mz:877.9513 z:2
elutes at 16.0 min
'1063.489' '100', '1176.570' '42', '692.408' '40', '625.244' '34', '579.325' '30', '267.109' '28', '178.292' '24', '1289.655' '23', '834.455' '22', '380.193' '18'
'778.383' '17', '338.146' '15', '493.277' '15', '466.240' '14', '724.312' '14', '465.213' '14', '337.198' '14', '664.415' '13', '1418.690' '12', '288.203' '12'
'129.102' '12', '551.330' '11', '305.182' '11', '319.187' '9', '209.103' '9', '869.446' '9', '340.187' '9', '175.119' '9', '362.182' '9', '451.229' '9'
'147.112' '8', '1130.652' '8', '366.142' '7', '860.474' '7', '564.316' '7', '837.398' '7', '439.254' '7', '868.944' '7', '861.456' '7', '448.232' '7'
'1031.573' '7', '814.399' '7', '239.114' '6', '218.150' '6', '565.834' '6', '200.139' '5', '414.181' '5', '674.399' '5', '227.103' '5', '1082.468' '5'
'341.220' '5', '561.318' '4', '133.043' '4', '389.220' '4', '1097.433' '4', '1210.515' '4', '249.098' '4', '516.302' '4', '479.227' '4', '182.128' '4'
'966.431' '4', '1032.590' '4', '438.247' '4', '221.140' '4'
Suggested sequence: KAHEILPELVC[Carbamidomethyl]C[Carbamidomethyl]SAK (prob. 0.99)
Modified residues: carbamidomethylation on C11 and carbamidomethylation on C12 | Chemical formula: C75H127N21O23S2 | Error: +1.4 ppm | Matched intensity: 81% | Observed mass: 1753.888 Da | Order not shown by the fragments: K1-A2
Assignments:
ion	m/z
y_1-H2O+	129.102
immonium C(cam)	133.043
y_1+	147.112
b_2-H2O+	182.128
b_2+	200.139
AH internal	209.103
y_2+	218.150
PE internal	227.103
HE-CO internal	239.114
HE-H2O internal	249.098
HE internal	267.109
y_3+	305.182
b_3-H2O+	319.187
b_3+	337.198
AHE internal	338.146
LPE internal	340.187
HEI-H2O internal	362.182
HEI internal	380.193
a_4+	438.247
PELV internal	439.254
b_4-H2O+	448.232
AHEI internal	451.229
y_4+	465.213
b_4+	466.240
HEIL internal	493.277
b_9++	516.302
a_5+	551.330
b_5-H2O+	561.318
b_10++	565.834
b_5+	579.325
y_5+	625.244
a_6+	664.415
b_6-H2O+	674.399
b_6+	692.408
y_6+	724.312
y_13++	778.383
y_7+	837.398
precursor-H2O++	868.944
precursor-NH3++	869.446
y_8+	966.431
y_9+	1063.489
b_10+	1130.652
y_10+	1176.570
y_11+	1289.655
y_12+	1418.690

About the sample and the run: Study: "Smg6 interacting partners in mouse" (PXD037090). The sample originates from Mus musculus. Sample conditions: material: chromatoid body from testis; genotype: Smg6 germ-cell conditional knockout (Ngn3-Cre); extract: DDX4 immunoprecipitation (chromatoid body isolation). Proteins were digested with trypsin. The peptide ions were fragmented by HCD; the mass spectrometer was LTQ Orbitrap Elite.